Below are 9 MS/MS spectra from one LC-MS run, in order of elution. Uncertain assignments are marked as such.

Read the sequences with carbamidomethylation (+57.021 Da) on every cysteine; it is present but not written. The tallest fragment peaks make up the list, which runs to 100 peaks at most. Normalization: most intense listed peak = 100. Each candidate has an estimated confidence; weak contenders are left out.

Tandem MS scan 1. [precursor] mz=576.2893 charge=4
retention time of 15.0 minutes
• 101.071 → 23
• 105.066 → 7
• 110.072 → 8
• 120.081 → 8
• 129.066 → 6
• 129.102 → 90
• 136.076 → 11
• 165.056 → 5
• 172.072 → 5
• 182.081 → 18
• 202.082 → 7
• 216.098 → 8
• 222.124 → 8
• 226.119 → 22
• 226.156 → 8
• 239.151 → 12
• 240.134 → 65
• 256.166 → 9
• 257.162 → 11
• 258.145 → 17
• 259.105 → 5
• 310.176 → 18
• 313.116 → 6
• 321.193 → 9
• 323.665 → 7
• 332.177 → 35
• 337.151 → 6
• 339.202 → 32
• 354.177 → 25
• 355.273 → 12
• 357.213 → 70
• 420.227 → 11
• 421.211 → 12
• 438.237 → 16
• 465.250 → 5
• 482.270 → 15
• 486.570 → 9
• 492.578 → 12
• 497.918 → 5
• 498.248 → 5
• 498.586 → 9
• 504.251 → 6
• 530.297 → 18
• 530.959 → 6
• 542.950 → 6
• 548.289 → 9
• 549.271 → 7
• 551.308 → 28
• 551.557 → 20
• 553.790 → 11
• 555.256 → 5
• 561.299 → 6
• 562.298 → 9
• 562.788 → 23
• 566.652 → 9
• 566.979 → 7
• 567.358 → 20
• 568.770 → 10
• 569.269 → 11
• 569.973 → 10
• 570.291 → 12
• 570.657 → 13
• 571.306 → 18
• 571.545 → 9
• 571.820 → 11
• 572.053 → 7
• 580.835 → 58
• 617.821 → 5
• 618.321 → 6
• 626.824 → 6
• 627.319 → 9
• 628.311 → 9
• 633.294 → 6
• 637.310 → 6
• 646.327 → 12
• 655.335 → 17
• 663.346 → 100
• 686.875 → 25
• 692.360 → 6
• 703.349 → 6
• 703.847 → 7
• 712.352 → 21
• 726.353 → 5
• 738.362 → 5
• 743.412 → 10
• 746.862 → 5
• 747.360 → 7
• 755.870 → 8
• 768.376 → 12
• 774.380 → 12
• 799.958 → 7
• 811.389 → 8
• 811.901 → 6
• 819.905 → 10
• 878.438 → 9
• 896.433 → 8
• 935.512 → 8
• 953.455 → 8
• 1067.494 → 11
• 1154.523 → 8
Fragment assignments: 182.081 = y1 +Y; 310.176 = y2 +K; 438.237 = y3 +Q; 663.346 = y5 +PQ; 332.177 = y5^2; 878.438 = y7 +SQ; 258.145 = b2 +EK; 357.213 = b3 +V; 626.824 = b12^2; 655.335 = b13^2 +G; 712.352 = b14^2 +N; 755.870 = b15^2 +S; 504.251 = b15^3; 819.905 = b16^2 +Q; 420.227 = y3-H2O; 421.211 = y3-NH3; 549.271 = y4-NH3; 323.665 = y5-NH3^2; 774.380 = y6-NH3; 240.134 = b2-H2O; 339.202 = b3-H2O; 553.790 = b11-H2O^2; 617.821 = b12-H2O^2; 703.349 = b14-H2O^2; 703.847 = b14-NH3^2; 746.862 = b15-H2O^2; 747.360 = b15-NH3^2; 811.389 = b16-NH3^2; 129.066 = AG internal; 172.072 = GN internal; 202.082 = SN internal; 216.098 = SQ internal; 226.119 = QP internal; 257.162 = QK internal; 259.105 = GNS internal; 354.177 = QPQ internal; 482.270 = PQQK internal; 101.071 = Imm-Q; 136.076 = Imm-Y; 618.321 = b12-H2O^2+i
Peptide: EKVPAGNRASNQGNSQPQQKY picked at isotope +1 (prob. 99%)
Explained intensity: 49%
Measured neutral mass: 2301.128 Da (M+1 peak)

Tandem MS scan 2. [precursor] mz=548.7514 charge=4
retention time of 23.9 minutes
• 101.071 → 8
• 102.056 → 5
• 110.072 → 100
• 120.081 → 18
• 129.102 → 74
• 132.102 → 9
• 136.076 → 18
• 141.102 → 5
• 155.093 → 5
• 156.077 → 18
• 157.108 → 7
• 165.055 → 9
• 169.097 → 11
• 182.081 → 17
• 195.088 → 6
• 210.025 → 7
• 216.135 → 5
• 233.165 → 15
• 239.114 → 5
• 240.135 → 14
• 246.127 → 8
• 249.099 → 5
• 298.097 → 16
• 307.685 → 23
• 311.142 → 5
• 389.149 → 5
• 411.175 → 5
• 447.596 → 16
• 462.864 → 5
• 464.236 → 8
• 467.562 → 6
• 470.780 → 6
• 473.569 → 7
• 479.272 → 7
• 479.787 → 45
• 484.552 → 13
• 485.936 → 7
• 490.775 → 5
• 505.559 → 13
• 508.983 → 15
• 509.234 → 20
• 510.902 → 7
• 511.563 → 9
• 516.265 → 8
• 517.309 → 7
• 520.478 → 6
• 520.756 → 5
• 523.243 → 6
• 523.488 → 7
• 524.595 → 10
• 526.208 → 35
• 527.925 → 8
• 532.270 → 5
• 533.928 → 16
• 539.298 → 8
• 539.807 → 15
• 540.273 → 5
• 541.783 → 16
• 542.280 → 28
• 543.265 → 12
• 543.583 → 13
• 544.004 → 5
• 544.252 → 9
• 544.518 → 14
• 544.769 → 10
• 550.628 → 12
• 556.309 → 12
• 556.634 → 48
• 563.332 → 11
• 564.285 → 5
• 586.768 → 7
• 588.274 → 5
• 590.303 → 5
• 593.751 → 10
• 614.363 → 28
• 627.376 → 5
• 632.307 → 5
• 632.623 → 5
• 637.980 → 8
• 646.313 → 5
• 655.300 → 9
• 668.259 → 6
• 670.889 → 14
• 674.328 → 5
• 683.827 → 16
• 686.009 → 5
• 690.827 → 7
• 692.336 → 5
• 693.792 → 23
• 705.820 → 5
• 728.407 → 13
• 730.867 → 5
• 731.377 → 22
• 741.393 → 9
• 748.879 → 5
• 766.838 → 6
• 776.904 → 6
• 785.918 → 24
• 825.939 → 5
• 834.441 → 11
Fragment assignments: 132.102 = y1 +L; 517.309 = y4 +TQR; 614.363 = y5 +P; 307.685 = y5^2; 586.768 = y9^2; 655.300 = y10^2 +H; 705.820 = y11^2 +T; 632.623 = y15^3; 508.983 = y16^4 +H; 668.259 = b6; 101.071 = Imm-Q; 102.056 = Imm-E; 110.072 = Imm-H; 509.234 = y16^4+i
Peptide: TGHDQELTHCCTHPTQRL picked at isotope +1 (prob. 90%)
Explained intensity: 20%
Measured neutral mass: 2190.976 Da (M+1 peak)

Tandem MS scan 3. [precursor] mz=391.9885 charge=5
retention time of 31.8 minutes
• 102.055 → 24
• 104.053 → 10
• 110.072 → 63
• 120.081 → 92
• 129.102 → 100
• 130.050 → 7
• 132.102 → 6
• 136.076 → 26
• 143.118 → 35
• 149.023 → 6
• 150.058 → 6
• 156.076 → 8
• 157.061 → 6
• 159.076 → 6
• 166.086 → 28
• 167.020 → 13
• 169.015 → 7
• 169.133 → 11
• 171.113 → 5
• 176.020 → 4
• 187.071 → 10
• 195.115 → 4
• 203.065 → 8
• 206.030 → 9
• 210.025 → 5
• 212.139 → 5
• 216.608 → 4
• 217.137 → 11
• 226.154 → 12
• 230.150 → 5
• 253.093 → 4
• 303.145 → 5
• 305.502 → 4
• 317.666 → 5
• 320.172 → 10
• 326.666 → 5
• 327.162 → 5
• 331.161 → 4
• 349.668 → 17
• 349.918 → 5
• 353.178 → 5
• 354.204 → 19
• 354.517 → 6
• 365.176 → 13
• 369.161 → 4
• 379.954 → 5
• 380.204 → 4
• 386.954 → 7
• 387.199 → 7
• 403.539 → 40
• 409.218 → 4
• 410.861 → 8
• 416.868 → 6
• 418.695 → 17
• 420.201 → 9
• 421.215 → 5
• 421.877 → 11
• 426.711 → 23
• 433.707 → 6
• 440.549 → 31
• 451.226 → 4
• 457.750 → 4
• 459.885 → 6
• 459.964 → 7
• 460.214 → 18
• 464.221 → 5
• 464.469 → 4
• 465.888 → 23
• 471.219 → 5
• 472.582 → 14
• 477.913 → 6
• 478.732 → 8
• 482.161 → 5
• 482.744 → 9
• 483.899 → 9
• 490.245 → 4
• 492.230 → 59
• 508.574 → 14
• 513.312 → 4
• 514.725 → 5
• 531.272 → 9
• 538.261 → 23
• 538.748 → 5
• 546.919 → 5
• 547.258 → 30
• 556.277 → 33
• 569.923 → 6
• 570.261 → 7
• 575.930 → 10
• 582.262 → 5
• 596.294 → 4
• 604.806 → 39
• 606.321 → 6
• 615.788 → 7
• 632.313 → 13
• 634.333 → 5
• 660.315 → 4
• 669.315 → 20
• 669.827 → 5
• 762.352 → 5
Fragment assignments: 166.086 = y1 +F; 451.226 = y3 +ER; 582.262 = y4 +M; 426.711 = y7^2 +GGR; 492.230 = y8^2 +M; 556.277 = y9^2 +K; 604.806 = y10^2 +P; 403.539 = y10^3; 762.352 = y13^2 +GEE; 508.574 = y13^3; 546.919 = y14^3 +N[Deamidated]; 575.930 = y15^3 +S; 230.150 = b2 +TK; 216.608 = b4^2 +SN[Deamidated]; 596.294 = y10-NH3^2; 660.315 = y11-H2O^2; 212.139 = b2-H2O; 471.219 = b5-H2O; 331.161 = KSN[Deamidated] internal; 102.055 = Imm-E; 104.053 = Imm-M; 120.081 = Imm-F; 547.258 = y14^3+i
Peptide: TKSN[Deamidated]GEEPKMGGRMERF picked at isotope +1 (prob. 90%)
Explained intensity: 35%
Measured neutral mass: 1954.906 Da (M+1 peak)

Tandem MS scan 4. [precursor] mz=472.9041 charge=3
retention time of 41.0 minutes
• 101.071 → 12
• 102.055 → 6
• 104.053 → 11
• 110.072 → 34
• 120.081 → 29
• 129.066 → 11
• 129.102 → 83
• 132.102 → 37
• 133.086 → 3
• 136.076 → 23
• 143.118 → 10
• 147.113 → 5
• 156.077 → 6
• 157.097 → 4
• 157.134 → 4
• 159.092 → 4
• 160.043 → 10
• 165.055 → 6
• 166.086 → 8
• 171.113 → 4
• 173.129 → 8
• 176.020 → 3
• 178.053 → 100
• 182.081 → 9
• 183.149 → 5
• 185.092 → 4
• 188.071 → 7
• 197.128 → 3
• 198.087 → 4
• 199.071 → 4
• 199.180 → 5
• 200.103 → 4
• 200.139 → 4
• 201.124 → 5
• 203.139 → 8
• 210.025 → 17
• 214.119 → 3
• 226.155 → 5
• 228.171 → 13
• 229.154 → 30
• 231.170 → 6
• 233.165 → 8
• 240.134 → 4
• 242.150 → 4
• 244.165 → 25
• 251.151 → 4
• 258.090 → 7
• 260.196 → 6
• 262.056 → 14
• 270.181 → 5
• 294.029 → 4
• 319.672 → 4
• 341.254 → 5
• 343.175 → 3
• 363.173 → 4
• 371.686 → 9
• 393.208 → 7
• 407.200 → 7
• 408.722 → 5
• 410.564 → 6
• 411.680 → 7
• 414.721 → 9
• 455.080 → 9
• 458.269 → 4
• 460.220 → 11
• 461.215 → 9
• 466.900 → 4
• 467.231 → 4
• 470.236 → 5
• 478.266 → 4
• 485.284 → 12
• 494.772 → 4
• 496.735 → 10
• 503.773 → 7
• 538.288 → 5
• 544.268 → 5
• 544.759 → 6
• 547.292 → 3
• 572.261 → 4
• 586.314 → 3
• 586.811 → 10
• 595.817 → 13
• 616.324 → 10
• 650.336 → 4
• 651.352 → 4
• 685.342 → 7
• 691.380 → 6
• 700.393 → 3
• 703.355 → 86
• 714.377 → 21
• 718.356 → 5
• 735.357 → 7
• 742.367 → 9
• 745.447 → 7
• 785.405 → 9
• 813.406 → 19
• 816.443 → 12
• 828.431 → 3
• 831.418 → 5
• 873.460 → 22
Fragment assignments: 147.113 = y1 +K; 244.165 = y2 +P; 478.266 = y4 +AY; 691.380 = y6 +NV; 828.431 = y7 +H; 414.721 = y7^2; 544.759 = y9^2 +ME; 460.220 = b4; 129.102 = y1-H2O; 226.155 = y2-H2O; 470.236 = y8-H2O^2; 198.087 = b2-H2O; 199.071 = b2-NH3; 411.680 = b7-H2O^2; 461.215 = b8-H2O^2; 496.735 = b9-H2O^2; 101.071 = a1; 466.900 = parent-H2O^3; 467.231 = parent-NH3^3; 102.055 = Imm-E; 104.053 = Imm-M; 110.072 = Imm-H; 136.076 = Imm-Y
Peptide: QSIMEHNVAYPK (prob. 90%)
Explained intensity: 27%
Measured neutral mass: 1415.690 Da

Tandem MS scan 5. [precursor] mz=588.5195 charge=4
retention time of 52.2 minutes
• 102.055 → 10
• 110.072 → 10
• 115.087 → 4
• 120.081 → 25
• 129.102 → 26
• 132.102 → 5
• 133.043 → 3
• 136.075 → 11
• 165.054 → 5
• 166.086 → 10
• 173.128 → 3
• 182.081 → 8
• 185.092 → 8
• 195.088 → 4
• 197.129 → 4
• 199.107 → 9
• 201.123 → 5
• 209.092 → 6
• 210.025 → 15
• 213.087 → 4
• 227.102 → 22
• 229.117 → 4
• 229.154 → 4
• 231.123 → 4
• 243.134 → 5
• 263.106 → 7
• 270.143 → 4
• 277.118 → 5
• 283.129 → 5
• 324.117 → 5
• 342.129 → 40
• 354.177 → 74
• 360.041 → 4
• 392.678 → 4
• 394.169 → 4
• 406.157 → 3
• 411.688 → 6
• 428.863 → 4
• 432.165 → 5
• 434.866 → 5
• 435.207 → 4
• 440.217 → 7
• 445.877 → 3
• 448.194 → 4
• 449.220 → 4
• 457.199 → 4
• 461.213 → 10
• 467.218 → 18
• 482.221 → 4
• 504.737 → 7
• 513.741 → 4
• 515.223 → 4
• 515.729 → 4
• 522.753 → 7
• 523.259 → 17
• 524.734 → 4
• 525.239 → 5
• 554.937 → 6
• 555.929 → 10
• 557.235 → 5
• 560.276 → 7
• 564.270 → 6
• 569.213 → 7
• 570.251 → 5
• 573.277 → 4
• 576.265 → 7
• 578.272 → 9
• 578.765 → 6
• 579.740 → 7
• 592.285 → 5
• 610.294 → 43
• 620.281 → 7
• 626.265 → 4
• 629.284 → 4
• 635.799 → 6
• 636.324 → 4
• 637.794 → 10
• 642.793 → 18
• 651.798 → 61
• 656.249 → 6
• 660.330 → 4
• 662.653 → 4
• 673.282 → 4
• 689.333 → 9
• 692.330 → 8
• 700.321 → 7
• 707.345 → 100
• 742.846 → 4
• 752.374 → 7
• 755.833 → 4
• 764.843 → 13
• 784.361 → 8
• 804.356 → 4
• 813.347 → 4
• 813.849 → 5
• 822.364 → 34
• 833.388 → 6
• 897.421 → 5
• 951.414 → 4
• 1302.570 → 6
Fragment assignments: 166.086 = y1 +F; 523.259 = y4 +NRS; 610.294 = y5 +S; 707.345 = y6 +P; 354.177 = y6^2; 822.364 = y7 +D; 411.688 = y7^2; 951.414 = y8 +E; 524.734 = y9^2 +P; 692.330 = y17^3; 432.165 = b3 +CDR; 656.249 = b5 +HS; 784.361 = b6 +K; 392.678 = b6^2; 897.421 = b7 +L; 449.220 = b7^2; 522.753 = b8^2 +F; 1302.570 = b10 +EE; 651.798 = b10^2; 434.866 = b10^3; 700.321 = b11^2 +P; 467.218 = b11^3; 764.843 = b12^2 +E; 592.285 = y5-H2O; 689.333 = y6-H2O; 804.356 = y7-H2O; 515.729 = y9-H2O^2; 440.217 = b7-H2O^2; 513.741 = b8-H2O^2; 578.272 = b9-H2O^2; 578.765 = b9-NH3^2; 642.793 = b10-H2O^2; 755.833 = b12-H2O^2; 813.347 = b13-H2O^2; 813.849 = b13-NH3^2; 133.043 = a1; 185.092 = PS internal; 199.107 = EP-CO internal; 209.092 = EP-H2O internal; 213.087 = DP internal; 227.102 = EP internal; 277.118 = FE internal; 324.117 = PED-H2O internal; 342.129 = PED internal; 406.157 = FEE internal; 102.055 = Imm-E; 110.072 = Imm-H; 120.081 = Imm-F; 525.239 = y9^2+i
Peptide: CDRHSKLFEEPEDPSNRSF picked at isotope +1 (prob. 99%)
Explained intensity: 69%
Measured neutral mass: 2350.049 Da (M+1 peak)

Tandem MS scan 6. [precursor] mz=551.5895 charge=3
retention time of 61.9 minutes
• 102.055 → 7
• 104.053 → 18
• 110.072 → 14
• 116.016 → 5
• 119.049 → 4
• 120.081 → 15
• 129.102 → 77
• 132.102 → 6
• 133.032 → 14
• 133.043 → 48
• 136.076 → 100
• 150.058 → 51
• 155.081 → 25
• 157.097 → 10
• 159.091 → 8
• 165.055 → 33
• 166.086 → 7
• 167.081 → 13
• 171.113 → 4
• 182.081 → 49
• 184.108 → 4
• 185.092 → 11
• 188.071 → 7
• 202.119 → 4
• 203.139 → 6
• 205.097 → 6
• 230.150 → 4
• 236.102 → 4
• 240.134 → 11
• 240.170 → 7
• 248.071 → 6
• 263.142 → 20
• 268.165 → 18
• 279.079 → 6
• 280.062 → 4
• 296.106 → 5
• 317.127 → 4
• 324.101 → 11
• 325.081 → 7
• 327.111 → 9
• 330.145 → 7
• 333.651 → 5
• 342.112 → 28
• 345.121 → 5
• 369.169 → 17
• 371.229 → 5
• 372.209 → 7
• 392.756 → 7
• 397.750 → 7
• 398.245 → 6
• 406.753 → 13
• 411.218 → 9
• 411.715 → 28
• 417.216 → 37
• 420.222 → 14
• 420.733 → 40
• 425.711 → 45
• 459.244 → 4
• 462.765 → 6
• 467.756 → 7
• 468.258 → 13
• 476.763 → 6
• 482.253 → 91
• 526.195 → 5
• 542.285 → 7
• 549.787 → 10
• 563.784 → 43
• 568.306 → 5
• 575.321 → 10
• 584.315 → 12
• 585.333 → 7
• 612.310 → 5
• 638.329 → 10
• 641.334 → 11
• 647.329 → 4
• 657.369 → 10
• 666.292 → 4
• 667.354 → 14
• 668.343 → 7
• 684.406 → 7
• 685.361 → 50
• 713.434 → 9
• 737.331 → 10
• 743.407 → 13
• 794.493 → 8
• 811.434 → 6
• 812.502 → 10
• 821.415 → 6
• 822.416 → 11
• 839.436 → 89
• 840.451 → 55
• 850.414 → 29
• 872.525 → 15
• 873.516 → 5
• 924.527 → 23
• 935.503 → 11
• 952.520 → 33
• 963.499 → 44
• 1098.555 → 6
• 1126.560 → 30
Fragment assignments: 182.081 = y1 +Y; 342.112 = y2 +C; 526.195 = y4 +PS; 666.292 = b5; 333.651 = b5^2; 737.331 = b6 +A; 369.169 = b6^2; 850.414 = b7 +I; 425.711 = b7^2; 963.499 = b8 +L; 482.253 = b8^2; 1126.560 = b9 +Y; 563.784 = b9^2; 612.310 = b10^2 +P; 324.101 = y2-H2O; 822.416 = a7; 935.503 = a8; 327.111 = PSC-H2O internal; 345.121 = PSC internal; 102.055 = Imm-E; 110.072 = Imm-H; 133.043 = Imm-C(cam); 136.076 = Imm-Y
Peptide: HQREDAILYPSCY picked at isotope +1 (prob. 99%)
Explained intensity: 36%
Measured neutral mass: 1651.747 Da (M+1 peak)

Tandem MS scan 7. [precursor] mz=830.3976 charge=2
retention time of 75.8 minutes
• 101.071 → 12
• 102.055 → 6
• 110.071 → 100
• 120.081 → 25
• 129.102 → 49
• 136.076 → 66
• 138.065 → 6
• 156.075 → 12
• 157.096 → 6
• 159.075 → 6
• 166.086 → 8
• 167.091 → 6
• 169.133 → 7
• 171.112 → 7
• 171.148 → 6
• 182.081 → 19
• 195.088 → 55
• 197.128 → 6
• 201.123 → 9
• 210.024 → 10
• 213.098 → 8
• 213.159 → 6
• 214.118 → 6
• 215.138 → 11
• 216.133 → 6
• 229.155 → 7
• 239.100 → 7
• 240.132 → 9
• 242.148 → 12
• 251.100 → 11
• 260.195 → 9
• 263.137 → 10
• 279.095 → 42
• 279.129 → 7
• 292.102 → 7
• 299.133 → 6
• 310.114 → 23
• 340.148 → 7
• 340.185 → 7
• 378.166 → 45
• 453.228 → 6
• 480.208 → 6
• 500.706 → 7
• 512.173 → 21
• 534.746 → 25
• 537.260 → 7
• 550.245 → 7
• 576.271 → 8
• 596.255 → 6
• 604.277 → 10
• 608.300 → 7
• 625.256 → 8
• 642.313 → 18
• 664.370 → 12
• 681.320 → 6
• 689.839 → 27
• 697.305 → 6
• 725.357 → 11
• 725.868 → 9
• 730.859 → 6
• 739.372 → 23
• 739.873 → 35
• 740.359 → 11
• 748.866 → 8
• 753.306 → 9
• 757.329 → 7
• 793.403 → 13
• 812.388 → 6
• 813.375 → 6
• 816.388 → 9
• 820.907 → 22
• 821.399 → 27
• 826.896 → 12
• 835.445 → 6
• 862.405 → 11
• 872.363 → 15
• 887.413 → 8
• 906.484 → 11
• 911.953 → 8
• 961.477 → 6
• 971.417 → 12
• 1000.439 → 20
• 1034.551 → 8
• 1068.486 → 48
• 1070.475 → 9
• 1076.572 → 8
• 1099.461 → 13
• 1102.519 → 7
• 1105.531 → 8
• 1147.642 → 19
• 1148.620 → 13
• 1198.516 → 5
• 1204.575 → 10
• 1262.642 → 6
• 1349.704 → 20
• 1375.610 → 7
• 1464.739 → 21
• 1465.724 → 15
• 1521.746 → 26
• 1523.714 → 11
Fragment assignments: 182.081 = y1 +Y; 664.370 = y5; 1034.551 = y8 +QLE; 1147.642 = y9 +L; 1349.704 = y11 +SD; 1464.739 = y12 +D; 1521.746 = y13 +G; 195.088 = b2 +HG; 310.114 = b3 +D; 512.173 = b5 +SD; 625.256 = b6 +L; 753.306 = b7 +Q; 576.271 = b10^2 +LER; 689.839 = b12^2 +IN; 739.372 = b13^2 +V; 263.137 = y2-H2O; 378.166 = y3-NH3; 292.102 = b3-H2O; 681.320 = b12-NH3^2; 730.859 = b13-NH3^2; 167.091 = a2; 820.907 = parent-H2O^2; 821.399 = parent-NH3^2; 214.118 = NV internal; 242.148 = LQ internal; 101.071 = Imm-Q; 102.055 = Imm-E; 110.071 = Imm-H; 136.076 = Imm-Y; 739.873 = b13^2+i
Peptide: HGDSDLQLERINVY picked at isotope +1 (prob. 70%); other (prob. 30%)
Measured neutral mass: 1658.781 Da (M+1 peak)

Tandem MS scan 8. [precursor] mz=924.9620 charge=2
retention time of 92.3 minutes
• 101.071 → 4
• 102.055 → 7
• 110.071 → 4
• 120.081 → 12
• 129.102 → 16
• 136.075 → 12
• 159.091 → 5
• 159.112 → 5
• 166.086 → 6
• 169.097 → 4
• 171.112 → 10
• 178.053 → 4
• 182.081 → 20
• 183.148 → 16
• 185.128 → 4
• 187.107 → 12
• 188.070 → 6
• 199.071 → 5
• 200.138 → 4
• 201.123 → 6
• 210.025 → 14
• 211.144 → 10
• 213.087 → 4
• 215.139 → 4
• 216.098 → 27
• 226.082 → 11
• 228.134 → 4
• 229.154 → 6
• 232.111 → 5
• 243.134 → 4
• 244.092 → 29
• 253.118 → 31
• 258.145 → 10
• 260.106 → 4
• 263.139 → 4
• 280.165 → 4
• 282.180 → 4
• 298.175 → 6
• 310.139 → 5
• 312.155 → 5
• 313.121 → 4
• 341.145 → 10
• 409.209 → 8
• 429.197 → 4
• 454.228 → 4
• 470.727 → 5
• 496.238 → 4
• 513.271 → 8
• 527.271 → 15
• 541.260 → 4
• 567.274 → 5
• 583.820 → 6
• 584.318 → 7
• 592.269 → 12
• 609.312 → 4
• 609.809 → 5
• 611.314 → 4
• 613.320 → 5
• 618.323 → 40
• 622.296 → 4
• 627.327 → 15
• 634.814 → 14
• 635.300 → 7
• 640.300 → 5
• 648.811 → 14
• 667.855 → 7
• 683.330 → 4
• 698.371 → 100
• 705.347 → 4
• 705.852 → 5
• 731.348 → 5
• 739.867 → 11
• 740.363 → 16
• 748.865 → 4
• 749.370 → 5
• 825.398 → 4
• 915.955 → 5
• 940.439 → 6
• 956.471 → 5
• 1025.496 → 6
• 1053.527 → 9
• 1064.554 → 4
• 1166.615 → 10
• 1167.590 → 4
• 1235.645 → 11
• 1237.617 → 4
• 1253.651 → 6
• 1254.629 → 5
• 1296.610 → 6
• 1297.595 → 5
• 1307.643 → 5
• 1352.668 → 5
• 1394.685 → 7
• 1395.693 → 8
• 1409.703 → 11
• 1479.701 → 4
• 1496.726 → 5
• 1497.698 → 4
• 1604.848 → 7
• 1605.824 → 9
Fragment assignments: 182.081 = y1 +Y; 253.118 = y2 +A; 1307.643 = y11; 1394.685 = y12 +S; 244.092 = b2 +NE; 341.145 = b3 +P; 454.228 = b4 +L; 541.260 = b5 +S; 592.269 = b10^2; 1296.610 = b11 +L; 648.811 = b11^2; 1409.703 = b12 +L; 705.347 = b12^2; 1496.726 = b13 +S; 748.865 = b13^2; 226.082 = b2-H2O; 640.300 = b11-NH3^2; 1479.701 = b13-NH3; 739.867 = b13-H2O^2; 740.363 = b13-NH3^2; 825.398 = b15-NH3^2; 216.098 = a2; 258.145 = SVA internal; 280.165 = PLS-H2O internal; 298.175 = PLS internal; 102.055 = Imm-E; 136.075 = Imm-Y; 705.852 = b12^2+i; 749.370 = b13^2+i; 1395.693 = y12+i
Peptide: NEPLSNEERNLLSVAY picked at isotope +1 (prob. 98%)
Explained intensity: 34%
Measured neutral mass: 1847.909 Da (M+1 peak)

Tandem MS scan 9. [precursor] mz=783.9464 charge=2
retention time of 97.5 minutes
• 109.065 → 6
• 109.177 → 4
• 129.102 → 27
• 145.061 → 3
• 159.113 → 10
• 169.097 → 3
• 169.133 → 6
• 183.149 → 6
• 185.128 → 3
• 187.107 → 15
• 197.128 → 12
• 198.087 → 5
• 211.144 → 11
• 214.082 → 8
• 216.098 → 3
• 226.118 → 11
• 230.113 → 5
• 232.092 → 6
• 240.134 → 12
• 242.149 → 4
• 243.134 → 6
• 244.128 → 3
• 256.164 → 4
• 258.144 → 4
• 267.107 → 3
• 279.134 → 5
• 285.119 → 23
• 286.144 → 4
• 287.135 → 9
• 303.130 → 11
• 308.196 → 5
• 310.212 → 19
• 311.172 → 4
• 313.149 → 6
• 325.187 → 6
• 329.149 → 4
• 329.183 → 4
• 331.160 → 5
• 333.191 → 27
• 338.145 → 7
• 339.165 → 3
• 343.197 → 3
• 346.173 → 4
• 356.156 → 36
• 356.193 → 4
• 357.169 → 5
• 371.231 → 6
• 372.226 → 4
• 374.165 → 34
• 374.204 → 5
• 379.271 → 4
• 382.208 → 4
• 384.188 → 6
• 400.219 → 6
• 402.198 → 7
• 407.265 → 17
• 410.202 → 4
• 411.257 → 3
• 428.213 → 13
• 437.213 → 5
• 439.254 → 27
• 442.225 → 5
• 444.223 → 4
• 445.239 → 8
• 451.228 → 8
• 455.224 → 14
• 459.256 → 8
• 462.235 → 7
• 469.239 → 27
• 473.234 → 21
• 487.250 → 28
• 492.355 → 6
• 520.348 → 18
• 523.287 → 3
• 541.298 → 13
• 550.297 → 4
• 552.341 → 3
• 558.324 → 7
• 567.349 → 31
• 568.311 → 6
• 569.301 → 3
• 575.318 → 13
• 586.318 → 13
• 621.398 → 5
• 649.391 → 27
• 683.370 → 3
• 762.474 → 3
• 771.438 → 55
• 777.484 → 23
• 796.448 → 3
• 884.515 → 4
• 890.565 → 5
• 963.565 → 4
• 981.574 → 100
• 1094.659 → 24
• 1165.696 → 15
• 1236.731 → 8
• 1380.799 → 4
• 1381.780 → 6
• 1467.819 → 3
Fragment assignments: 333.191 = y2 +KW; 462.235 = y3 +E; 575.318 = y4 +L; 771.438 = y6 +PV; 884.515 = y7 +L; 981.574 = y8 +P; 1094.659 = y9 +L; 1165.696 = y10 +A; 1236.731 = y11 +A; 1467.819 = y14 +SGS; 187.107 = b2 +VS; 244.128 = b3 +G; 331.160 = b4 +S; 402.198 = b5 +A; 473.234 = b6 +A; 586.318 = b7 +L; 683.370 = b8 +P; 796.448 = b9 +L; 444.223 = y3-H2O; 963.565 = y8-H2O; 169.097 = b2-H2O; 226.118 = b3-H2O; 313.149 = b4-H2O; 384.188 = b5-H2O; 455.224 = b6-H2O; 568.311 = b7-H2O; 159.113 = a2; 374.204 = a5; 445.239 = a6; 558.324 = a7; 198.087 = GSA-H2O internal; 214.082 = SGS-H2O internal; 216.098 = GSA internal; 230.113 = SAA internal; 232.092 = SGS internal; 256.164 = AAL internal; 287.135 = GSAA internal; 303.130 = SGSA internal; 308.196 = PLP internal; 310.212 = LPV internal; 343.197 = SAAL internal; 371.231 = LEK internal; 407.265 = PLPV internal; 439.254 = PVLE internal; 520.348 = PLPVL internal; 567.349 = PVLEK internal; 649.391 = PLPVLE internal
Peptide: VSGSAALPLPVLEKW (prob. 99%)
Explained intensity: 58%
Measured neutral mass: 1565.878 Da

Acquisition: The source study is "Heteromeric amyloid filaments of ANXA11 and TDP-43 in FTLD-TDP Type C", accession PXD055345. The biological material was derived from Homo sapiens. Experimental condition: material: prefrontal cortex, sarkosyl-insoluble filament extract; clinical group: FTLD-TDP type C; extract: sarkosyl-insoluble, chymotrypsin digest; fraction: 2. Digestion protease: chymotrypsin. Spectra were recorded on Q Exactive Plus using HCD fragmentation.